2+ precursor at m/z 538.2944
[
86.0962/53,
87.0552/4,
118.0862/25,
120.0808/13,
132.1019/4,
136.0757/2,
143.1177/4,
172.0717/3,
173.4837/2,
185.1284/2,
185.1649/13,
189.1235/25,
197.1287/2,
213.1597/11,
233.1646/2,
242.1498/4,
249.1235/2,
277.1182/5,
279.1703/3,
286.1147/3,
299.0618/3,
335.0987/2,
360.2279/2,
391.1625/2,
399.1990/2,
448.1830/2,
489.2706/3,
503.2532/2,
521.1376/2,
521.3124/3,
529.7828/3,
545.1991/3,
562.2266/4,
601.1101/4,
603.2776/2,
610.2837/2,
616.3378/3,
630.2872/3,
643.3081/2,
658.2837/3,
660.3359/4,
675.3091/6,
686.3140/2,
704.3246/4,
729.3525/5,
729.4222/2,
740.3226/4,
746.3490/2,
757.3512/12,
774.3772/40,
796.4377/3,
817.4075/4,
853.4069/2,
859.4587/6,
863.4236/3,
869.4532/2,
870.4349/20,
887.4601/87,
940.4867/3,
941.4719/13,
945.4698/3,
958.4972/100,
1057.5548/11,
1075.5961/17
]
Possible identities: {"VLFENGNIAV": 0.99}
Modified residues: none
Chemical formula: C49H78N12O15
Matched intensity: 78%
Protein match: General transcription factor 3C polypeptide 4 (GTF3C4, Q9UKN8)
Residues: 278-287
Taxon: Homo sapiens
Precursor neutral mass: 1074.574 Da
Peak annotations: immonium L/I (86.0962); immonium N (87.0552); y1 (118.0862); immonium F (120.0808); internal NG (172.0717); internal IA (185.1284); a2 (185.1649); y2 (189.1235); b2 (213.1597); internal FE-CO (249.1235); internal FE (277.1182); internal NGN (286.1147); b3 (360.2279); internal FEN (391.1625); internal NGNI (399.1990); internal FENG (448.1830); b4 (489.2706); parent-NH3^2+ (529.7828); b6-NH3 (643.3081); b6 (660.3359); b7-NH3 (757.3512); b7 (774.3772); y8 (863.4236); b8-H2O (869.4532); b8-NH3 (870.4349); b8 (887.4601); b9-H2O (940.4867); b9-NH3 (941.4719); b9 (958.4972)
Looks chimeric with: YQDPVTLQL, charge 2, m/z 538.79; its peaks: y1 (132.1019); b5 (603.2776); b6 (704.3246); b7 (817.4075); b8 (945.4698)

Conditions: The sample was taken from Homo sapiens. Sample details: run type: fraction series; strain: SK-N-MC expressing HLA-A*02:01; material: cells; health: Ewing sarcoma; treatment: untreated; extract: HLA class I peptides (bb7.2 immunoprecipitation); fraction: 4. Enzyme: none (no digestion step). Measured on Orbitrap Fusion.